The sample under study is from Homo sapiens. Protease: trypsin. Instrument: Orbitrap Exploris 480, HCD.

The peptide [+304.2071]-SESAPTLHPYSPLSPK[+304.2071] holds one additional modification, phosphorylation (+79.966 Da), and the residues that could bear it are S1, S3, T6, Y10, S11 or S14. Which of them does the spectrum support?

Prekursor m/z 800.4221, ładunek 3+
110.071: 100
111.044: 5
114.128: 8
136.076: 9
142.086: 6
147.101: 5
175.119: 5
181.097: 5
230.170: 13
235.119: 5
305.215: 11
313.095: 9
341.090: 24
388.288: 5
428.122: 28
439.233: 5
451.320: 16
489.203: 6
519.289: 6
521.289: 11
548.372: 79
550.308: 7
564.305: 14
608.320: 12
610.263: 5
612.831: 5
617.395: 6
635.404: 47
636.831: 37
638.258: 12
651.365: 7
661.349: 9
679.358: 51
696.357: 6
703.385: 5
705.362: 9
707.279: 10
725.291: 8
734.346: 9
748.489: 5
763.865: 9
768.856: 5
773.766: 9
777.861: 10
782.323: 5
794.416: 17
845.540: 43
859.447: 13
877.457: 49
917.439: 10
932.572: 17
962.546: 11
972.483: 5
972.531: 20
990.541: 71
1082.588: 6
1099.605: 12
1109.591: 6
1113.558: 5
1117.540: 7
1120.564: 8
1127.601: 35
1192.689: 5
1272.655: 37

The modification is on Y10: [+304.2071]-SESAPTLHPY[+79.9663]SPLSPK[+304.2071]. Evidence: b10^2+ at 734.346 and y6 at 932.572. Fits Y10. Does not fit S11. The assignment to Y10 agrees with y8^2+ at 636.831, b7 at 990.541 and y8 at 1272.655, while the assignment to T6 does not. It is Y10, and not S14, that fits y3 at 635.404, y5 at 845.540 and y6 at 932.572.

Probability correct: 0.99
Fragment matches:
mz,ion
451.320,y1
548.372,y2
635.404,y3
748.489,y4
845.540,y5
932.572,y6
1272.655,y8
636.831,y8^2+
705.362,y9^2+
521.289,b2
608.320,b3
679.358,b4
877.457,b6
990.541,b7
1127.601,b8
564.305,b8^2+
612.831,b9^2+
734.346,b10^2+
777.861,b11^2+
617.395,y3-H2O
696.357,y9-H2O^2+
661.349,b4-H2O
859.447,b6-H2O
972.531,b7-H2O
1109.591,b8-H2O
768.856,b11-H2O^2+
917.439,b14-H2O^2+
651.365,a4
962.546,a7
1099.605,a8
794.416,precursor-H2O^3+
235.119,int HP
313.095,int PY[+79.9663]-CO
341.090,int PY[+79.9663]
428.122,int PY[+79.9663]S
638.258,int PY[+79.9663]SPL
725.291,int PY[+79.9663]SPLS
110.071,Imm-H
136.076,Imm-Y
305.215,intact tag